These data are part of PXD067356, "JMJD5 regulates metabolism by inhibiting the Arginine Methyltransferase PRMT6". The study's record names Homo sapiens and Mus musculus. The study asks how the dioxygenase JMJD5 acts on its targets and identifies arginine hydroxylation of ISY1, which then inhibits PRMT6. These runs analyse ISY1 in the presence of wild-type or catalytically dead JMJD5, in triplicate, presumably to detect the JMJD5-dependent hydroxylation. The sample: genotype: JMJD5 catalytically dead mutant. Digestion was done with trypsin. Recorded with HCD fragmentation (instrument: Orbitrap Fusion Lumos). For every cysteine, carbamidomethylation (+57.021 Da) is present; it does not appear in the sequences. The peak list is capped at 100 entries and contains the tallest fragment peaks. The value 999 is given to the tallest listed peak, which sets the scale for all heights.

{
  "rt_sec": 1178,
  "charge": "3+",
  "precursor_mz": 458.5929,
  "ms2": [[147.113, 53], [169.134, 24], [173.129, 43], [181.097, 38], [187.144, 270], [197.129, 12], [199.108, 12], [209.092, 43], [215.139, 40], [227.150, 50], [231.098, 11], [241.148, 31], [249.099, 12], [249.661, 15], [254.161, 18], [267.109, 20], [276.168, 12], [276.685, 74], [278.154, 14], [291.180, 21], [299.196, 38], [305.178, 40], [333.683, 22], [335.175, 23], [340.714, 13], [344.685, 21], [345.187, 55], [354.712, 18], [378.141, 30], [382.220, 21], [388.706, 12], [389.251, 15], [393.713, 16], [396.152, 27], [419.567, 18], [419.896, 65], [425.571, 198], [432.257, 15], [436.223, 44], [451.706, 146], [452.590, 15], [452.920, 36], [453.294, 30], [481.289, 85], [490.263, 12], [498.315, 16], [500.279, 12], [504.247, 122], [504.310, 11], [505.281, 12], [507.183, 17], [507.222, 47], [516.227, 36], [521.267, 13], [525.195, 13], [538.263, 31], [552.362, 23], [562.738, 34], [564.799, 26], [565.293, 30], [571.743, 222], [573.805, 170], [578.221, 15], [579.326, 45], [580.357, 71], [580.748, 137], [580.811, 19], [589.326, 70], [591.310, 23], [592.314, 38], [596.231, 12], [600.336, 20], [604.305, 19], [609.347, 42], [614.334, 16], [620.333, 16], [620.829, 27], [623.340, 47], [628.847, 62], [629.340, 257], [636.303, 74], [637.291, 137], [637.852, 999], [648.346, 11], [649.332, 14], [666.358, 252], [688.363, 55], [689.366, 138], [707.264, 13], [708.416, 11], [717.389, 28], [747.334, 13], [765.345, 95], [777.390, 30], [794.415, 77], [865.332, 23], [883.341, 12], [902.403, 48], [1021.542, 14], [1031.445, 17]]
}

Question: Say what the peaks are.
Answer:
147.113,y1+ +K
432.257,y3+ +RE
579.326,y4+ +F
666.358,y5+ +S
333.683,y5++
794.415,y6+ +Q
1021.542,y8+ +QV
589.326,y9++ +R
637.852,y10++ +P
425.571,y10+++
197.129,b2+ +VP
481.289,b4+ +RQ
241.148,b4++
580.357,b5+ +V
708.416,b6+ +Q
354.712,b6++
614.334,b10++
648.346,y5-H2O+
649.332,y5-NH3+
777.390,y6-NH3+
388.706,y6-H2O++
580.811,y9-NH3++
628.847,y10-H2O++
629.340,y10-NH3++
169.134,a2+
453.294,a4+
552.362,a5+
452.590,prec-H2O+++
452.920,prec-NH3+++
254.161,PR internal
382.220,PRQ internal
609.347,PRQVQ internal

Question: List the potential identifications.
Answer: VPRQVQSFREK
Certainty: almost certain, 99%
Apparently also in the isolation window: TLEEHEAETGMK, 3+, precursor 458.88. Ions: b2+ 215.139, y2+ 278.154, y3+ 335.175, y4+ 436.223, y6+ 636.303, y7+ 765.345, y8+ 902.403, y9+ 1031.445